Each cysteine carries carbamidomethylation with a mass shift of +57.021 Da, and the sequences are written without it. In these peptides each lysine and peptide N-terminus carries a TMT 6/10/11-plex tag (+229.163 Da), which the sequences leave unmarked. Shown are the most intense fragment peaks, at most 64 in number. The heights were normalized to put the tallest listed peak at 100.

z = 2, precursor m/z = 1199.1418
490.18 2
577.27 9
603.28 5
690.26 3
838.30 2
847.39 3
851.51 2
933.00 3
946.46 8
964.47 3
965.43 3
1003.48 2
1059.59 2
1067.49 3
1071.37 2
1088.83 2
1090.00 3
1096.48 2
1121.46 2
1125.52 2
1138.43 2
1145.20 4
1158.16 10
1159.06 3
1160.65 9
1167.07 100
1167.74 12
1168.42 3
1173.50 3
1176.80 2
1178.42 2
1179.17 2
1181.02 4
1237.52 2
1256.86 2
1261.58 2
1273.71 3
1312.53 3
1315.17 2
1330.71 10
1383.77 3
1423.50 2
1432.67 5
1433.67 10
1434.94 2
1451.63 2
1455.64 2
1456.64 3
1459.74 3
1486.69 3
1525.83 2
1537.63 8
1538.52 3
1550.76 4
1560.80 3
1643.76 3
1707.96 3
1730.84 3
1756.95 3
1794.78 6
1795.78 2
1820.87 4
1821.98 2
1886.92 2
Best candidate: MTDIM[Oxidation]TEGITIVEDINK
Confidence: 0.99
Elemental formula: C97[13C]8H179N21[15N]2O35S2
Monoisotopic mass: 2396.2584 Da
Intensity explained: 31%
Bonds covered: 12 of 16
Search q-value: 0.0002
Neutral mass: 2396.269 Da
Order not shown by the fragments: M1-D3, E13-D14, N16-K17
Peaks accounted for: y2 (490.18), b3 (577.27), y3 (603.28), b4 (690.26), y5 (847.39), y6 (946.46), y7 (1059.59), b7 (1067.49), a8 (1096.48), y8 (1160.65), b9 (1237.52), y9 (1273.71), y10 (1330.71), b11-H2O (1433.67), b11 (1451.63), y11 (1459.74), b12 (1550.76), y12 (1560.80), y13 (1707.96), b14 (1794.78), b14 13C (1795.78), y14 (1820.87), y14 13C (1821.98)

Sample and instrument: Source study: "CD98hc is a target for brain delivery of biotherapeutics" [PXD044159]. Species of origin: Homo sapiens. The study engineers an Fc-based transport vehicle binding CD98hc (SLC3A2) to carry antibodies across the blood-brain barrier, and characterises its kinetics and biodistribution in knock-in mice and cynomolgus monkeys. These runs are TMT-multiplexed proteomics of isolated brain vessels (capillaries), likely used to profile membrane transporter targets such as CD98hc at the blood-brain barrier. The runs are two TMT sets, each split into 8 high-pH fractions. Protease: trypsin. Instrument and fragmentation method: Orbitrap Fusion, CID. Fragment masses are of low resolution, good to about 0.5 m/z.